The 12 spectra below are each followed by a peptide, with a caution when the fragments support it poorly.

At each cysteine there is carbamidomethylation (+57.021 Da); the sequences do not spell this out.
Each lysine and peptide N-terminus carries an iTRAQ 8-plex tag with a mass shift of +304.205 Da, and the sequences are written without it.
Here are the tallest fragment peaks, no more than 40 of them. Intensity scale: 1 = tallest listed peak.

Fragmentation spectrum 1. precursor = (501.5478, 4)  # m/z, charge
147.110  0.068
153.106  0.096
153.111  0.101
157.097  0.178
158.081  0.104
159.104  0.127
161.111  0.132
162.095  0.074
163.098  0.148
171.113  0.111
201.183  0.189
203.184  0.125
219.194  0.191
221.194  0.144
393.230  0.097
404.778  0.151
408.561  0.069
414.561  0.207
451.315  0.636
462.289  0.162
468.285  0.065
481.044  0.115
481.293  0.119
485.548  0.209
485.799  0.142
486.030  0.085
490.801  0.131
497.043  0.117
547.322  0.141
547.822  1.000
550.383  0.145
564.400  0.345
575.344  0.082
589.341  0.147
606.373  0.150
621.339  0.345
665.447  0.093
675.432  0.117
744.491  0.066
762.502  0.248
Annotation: 451.315 -> y_1; 564.400 -> y_2; 665.447 -> y_3; 762.502 -> y_4; 404.778 -> b_2++; 462.289 -> b_3++; 490.801 -> b_4++; 547.822 -> b_5++; 621.339 -> b_6++; 744.491 -> y_4-H2O; 485.548 -> p-CH4SO++++; 497.043 -> p-H2O++++; 485.799 -> p-CH4SO++++ iso1
Top candidate: AKDGNM[Oxidation]PTLK
Probability correct: 99%
Mods: oxidation on M6; Neutral mass: 2002.162 Da

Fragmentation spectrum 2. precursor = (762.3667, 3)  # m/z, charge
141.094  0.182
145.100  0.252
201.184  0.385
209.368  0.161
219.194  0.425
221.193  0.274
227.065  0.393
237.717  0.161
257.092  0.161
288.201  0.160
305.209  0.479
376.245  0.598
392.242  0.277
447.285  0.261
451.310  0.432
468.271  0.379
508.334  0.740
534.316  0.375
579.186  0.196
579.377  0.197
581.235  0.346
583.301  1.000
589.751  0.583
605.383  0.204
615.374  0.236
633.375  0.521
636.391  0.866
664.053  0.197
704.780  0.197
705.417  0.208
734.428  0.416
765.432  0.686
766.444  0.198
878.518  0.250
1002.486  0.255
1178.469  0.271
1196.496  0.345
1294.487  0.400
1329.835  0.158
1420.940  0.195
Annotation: 451.310 -> y_1; 508.334 -> y_2; 579.377 -> y_3; 636.391 -> y_4; 765.432 -> y_5; 878.518 -> y_6; 468.271 -> b_1; 583.301 -> b_2; 1294.487 -> b_8; 1196.496 -> b_8-H3PO4; 305.209 -> whole tag; 766.444 -> y_5 iso1
Top candidate: YDSS[Phospho]NNNDLIEGAGK
Probability correct: 65%
Next best: YDS[Phospho]SNNNDLIEGAGK - 35%
Neutral mass: 2284.078 Da

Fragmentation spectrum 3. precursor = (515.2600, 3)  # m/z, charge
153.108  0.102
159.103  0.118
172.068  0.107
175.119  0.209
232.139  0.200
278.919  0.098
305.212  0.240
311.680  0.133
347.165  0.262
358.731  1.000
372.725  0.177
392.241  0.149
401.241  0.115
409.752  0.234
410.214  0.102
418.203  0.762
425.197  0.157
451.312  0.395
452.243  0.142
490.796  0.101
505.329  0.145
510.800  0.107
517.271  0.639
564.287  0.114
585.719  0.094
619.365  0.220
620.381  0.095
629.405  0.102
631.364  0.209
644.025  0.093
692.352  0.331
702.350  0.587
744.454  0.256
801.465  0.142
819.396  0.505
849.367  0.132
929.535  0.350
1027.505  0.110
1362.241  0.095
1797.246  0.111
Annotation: 175.119 -> y_1; 347.165 -> y_3; 418.203 -> y_4; 517.271 -> y_5; 702.350 -> y_7; 392.241 -> b_1; 505.329 -> b_2; 1027.505 -> b_7; 631.364 -> b_4-H3PO4; 744.454 -> b_5-H3PO4; 801.465 -> b_6-H3PO4; 929.535 -> b_7-H3PO4; 305.212 -> whole tag
Top candidate: SIGS[Phospho]IGQVAGDR
Probability correct: 99%
Mods: phosphorylation on S4; Neutral mass: 1542.758 Da

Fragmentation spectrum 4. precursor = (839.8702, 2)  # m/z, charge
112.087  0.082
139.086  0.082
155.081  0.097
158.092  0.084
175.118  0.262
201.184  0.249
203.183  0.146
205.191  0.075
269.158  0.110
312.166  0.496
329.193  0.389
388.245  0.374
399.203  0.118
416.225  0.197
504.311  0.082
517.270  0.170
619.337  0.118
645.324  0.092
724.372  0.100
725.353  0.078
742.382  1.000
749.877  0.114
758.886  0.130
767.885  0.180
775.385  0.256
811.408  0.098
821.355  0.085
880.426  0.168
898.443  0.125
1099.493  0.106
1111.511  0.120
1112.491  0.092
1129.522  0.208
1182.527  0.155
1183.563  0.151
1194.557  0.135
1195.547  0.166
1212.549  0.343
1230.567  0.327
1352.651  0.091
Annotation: 175.118 -> y_1; 329.193 -> y_3; 416.225 -> y_4; 517.270 -> y_5; 645.324 -> y_7; 742.382 -> y_8; 158.092 -> y_1-NH3; 312.166 -> y_3-NH3; 399.203 -> y_4-NH3; 724.372 -> y_8-H2O; 725.353 -> y_8-NH3; 811.408 -> y_9-H3PO4; 898.443 -> y_10-H3PO4; 1129.522 -> y_13-H3PO4; 619.337 -> b_4-CH4SO; 155.081 -> int PG; 112.087 -> immonium R-NH3
Top candidate: M[Oxidation]GSSSS[Phospho]PGATSPGR
Probability correct: 95%
Mods: oxidation on M1 and phosphorylation on S6; Neutral mass: 1677.726 Da

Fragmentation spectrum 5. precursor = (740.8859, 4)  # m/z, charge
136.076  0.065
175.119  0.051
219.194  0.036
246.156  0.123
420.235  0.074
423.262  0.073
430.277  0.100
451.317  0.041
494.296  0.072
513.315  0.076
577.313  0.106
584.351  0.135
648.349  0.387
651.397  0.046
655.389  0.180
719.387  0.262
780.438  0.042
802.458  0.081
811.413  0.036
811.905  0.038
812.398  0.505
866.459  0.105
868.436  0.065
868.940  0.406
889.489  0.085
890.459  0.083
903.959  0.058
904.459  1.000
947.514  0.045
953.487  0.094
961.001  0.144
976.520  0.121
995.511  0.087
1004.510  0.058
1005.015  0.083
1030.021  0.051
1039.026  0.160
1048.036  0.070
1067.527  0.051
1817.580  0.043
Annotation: 175.119 -> y_1; 246.156 -> y_2; 430.277 -> y_4; 577.313 -> y_5; 719.387 -> y_7; 866.459 -> y_8; 953.487 -> y_9; 420.235 -> b_1; 648.349 -> b_3; 811.413 -> b_4; 868.436 -> b_5; 1067.527 -> b_7; 812.398 -> b_12++; 868.940 -> b_13++; 904.459 -> b_14++; 961.001 -> b_15++; 1004.510 -> b_16++; 1048.036 -> b_17++; 513.315 -> y_5-CH4SO; 584.351 -> y_6-CH4SO; 655.389 -> y_7-CH4SO; 802.458 -> y_8-CH4SO; 889.489 -> y_9-CH4SO; 976.520 -> y_10-CH4SO; 995.511 -> b_16-H2O++; 1039.026 -> b_17-H2O++; 136.076 -> immonium Y; 1005.015 -> b_16++ iso1
Top candidate: DLDYGAQLGRDDLAISSFAAM[Oxidation]AIAR
Probability correct: 99%
Mods: oxidation on M21; Neutral mass: 2959.514 Da

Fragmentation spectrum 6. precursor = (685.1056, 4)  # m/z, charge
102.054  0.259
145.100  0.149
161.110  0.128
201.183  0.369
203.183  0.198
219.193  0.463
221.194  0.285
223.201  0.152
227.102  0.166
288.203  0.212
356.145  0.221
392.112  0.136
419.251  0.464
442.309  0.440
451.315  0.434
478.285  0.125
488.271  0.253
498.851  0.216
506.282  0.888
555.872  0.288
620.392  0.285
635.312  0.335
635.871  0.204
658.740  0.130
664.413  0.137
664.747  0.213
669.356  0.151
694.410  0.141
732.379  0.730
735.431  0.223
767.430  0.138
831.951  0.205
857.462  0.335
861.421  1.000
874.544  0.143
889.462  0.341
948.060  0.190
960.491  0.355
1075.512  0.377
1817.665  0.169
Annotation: 451.315 -> y_1; 442.309 -> y_2++; 498.851 -> y_3++; 555.872 -> y_4++; 620.392 -> y_5++; 767.430 -> y_7++; 831.951 -> y_8++; 889.462 -> y_9++; 419.251 -> b_1; 506.282 -> b_2; 732.379 -> b_4; 861.421 -> b_5; 960.491 -> b_6; 1075.512 -> b_7; 735.431 -> y_7-CH4SO++; 857.462 -> y_9-CH4SO++; 488.271 -> b_2-H2O; 478.285 -> a_2; 227.102 -> int PE; 356.145 -> int PEE; 392.112 -> int DEM[Oxidation]; 102.054 -> immonium E
Top candidate: NSPEEVDEM[Oxidation]M[Oxidation]ENLKK
Probability correct: 99%
Mods: oxidation on M9 and oxidation on M10; Neutral mass: 2736.393 Da

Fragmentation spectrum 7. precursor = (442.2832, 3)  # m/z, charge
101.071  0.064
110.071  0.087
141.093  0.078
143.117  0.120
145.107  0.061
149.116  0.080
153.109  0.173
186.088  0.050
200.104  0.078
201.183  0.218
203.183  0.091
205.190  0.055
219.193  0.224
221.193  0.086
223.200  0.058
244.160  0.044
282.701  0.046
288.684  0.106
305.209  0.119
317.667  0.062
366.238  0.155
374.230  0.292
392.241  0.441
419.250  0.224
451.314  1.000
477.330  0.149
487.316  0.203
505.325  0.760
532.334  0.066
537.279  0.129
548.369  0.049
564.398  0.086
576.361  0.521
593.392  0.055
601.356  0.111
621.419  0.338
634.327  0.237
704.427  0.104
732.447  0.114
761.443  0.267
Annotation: 451.314 -> y_1; 564.398 -> y_2; 282.701 -> y_2++; 621.419 -> y_3; 392.241 -> b_1; 505.325 -> b_2; 576.361 -> b_3; 704.427 -> b_4; 761.443 -> b_5; 732.447 -> y_4-NH3; 487.316 -> b_2-H2O; 477.330 -> a_2; 548.369 -> a_3; 186.088 -> int QG; 200.104 -> int AQ; 101.071 -> immonium Q; 305.209 -> whole tag
Top candidate: SLAQGLK
Probability correct: 99%
Mods: only the fixed ones; Neutral mass: 1323.828 Da

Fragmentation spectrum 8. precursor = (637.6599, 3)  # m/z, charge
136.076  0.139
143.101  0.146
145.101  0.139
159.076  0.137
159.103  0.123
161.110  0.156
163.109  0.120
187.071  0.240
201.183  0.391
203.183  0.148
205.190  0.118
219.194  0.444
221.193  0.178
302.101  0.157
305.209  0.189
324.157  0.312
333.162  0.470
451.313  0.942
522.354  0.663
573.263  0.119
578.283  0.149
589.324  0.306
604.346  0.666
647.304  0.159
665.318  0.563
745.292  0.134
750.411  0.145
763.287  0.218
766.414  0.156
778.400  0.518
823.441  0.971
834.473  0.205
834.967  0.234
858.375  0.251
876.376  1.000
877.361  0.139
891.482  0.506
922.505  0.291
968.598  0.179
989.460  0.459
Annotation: 451.313 -> y_1; 522.354 -> y_2; 766.414 -> y_4; 823.441 -> y_5; 922.505 -> y_6; 763.287 -> b_4; 876.376 -> b_5; 989.460 -> b_6; 578.283 -> b_3-H3PO4; 665.318 -> b_4-H3PO4; 745.292 -> b_4-H2O; 778.400 -> b_5-H3PO4; 858.375 -> b_5-H2O; 891.482 -> b_6-H3PO4; 159.076 -> int GE-CO; 187.071 -> int GE; 305.209 -> whole tag
Top candidate: GM[Oxidation]S[Phospho]SLLVGEDAK
Probability correct: 95%
Mods: oxidation on M2 and phosphorylation on S3; Neutral mass: 1909.958 Da

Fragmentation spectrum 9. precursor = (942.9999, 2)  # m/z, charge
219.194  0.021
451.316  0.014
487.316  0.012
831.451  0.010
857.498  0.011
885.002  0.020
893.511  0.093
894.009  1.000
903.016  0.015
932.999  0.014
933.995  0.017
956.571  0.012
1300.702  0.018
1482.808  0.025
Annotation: no assignments
Top candidate: no peptide assigned
Neutral mass: 1883.985 Da

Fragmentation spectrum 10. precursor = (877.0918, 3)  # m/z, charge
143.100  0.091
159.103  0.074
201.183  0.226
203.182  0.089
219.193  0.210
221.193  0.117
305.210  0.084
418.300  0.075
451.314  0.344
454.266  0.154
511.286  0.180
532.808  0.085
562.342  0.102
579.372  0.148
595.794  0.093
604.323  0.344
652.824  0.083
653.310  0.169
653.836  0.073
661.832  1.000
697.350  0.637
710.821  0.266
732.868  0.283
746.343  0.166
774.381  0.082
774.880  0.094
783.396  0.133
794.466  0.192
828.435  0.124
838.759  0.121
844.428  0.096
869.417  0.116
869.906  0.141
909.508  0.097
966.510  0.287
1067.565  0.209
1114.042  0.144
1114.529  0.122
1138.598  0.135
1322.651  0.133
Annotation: 451.314 -> y_1; 579.372 -> y_2; 794.466 -> y_4; 909.508 -> y_5; 966.510 -> y_6; 1067.565 -> y_7; 1138.598 -> y_8; 418.300 -> b_1; 595.794 -> b_7++; 653.310 -> b_8++; 710.821 -> b_9++; 746.343 -> b_10++; 562.342 -> y_2-NH3; 653.836 -> y_10-H2O++; 454.266 -> b_5-H3PO4++; 511.286 -> b_6-H3PO4++; 604.323 -> b_8-H3PO4++; 1322.651 -> b_9-H3PO4; 661.832 -> b_9-H3PO4++; 697.350 -> b_10-H3PO4++; 732.868 -> b_11-H3PO4++; 783.396 -> b_12-H3PO4++; 869.417 -> b_14-H3PO4++; 844.428 -> p-H3PO4+++; 305.210 -> whole tag; 869.906 -> b_14-H3PO4++ iso1
Top candidate: LRTYS[Phospho]NADDAATGDSQQK
Probability correct: 85%
Next best: LRT[Phospho]YSNADDAATGDSQQK - 10%
Mods: phosphorylation on S5; Neutral mass: 2628.254 Da

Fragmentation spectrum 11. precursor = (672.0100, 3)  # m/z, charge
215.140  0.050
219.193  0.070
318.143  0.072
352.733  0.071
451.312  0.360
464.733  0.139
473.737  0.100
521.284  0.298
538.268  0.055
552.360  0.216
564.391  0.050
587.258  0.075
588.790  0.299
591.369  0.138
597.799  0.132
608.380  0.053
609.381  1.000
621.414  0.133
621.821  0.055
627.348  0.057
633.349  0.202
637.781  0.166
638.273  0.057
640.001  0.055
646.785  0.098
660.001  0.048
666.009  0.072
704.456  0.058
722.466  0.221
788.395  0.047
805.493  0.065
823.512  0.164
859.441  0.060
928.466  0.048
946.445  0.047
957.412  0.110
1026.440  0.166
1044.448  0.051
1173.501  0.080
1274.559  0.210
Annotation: 451.312 -> y_1; 552.360 -> y_2; 609.381 -> y_3; 722.466 -> y_4; 823.512 -> y_5; 521.284 -> b_2; 957.412 -> b_6; 1044.448 -> b_7; 591.369 -> y_3-H2O; 704.456 -> y_4-H2O; 352.733 -> y_4-H2O++; 805.493 -> y_5-H2O; 788.395 -> b_5-H3PO4; 859.441 -> b_6-H3PO4; 1026.440 -> b_7-H2O; 1173.501 -> b_8-H2O; 1274.559 -> b_9-H2O; 666.009 -> p-H2O+++; 215.140 -> int TI
Top candidate: TDPS[Phospho]TASFTIGTK
Probability correct: 65%
Next best: TDPST[Phospho]ASFTIGTK - 20%
Neutral mass: 2013.008 Da

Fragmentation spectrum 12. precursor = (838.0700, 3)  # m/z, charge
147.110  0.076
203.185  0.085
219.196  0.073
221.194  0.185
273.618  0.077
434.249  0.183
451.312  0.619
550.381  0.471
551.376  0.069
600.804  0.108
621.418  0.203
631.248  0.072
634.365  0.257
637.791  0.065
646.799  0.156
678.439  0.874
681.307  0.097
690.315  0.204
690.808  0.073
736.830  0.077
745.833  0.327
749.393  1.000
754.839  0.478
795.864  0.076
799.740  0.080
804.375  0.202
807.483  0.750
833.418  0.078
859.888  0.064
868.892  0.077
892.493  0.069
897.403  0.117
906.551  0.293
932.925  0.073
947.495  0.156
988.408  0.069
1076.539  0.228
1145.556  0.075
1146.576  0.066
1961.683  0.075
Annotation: 451.312 -> y_1; 550.381 -> y_2; 621.418 -> y_3; 678.439 -> y_4; 807.483 -> y_5; 906.551 -> y_6; 434.249 -> b_1; 634.365 -> b_3; 749.393 -> b_4; 947.495 -> b_6; 1076.539 -> b_7; 833.418 -> y_13-H3PO4++; 1145.556 -> b_8-H3PO4; 551.376 -> y_2 iso1; 1146.576 -> b_8-H3PO4 iso1
Top candidate: ESLDPTES[Phospho]M[Oxidation]SEVEGAVK
Probability correct: 55%
Next best: ESLDPTESM[Oxidation]S[Phospho]EVEGAVK - 45%
Neutral mass: 2511.188 Da

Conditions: Source species: Phaeodactylum tricornutum. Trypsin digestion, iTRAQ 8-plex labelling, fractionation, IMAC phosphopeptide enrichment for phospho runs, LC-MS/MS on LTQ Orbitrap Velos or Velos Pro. Spectra were acquired on LTQ Orbitrap Velos.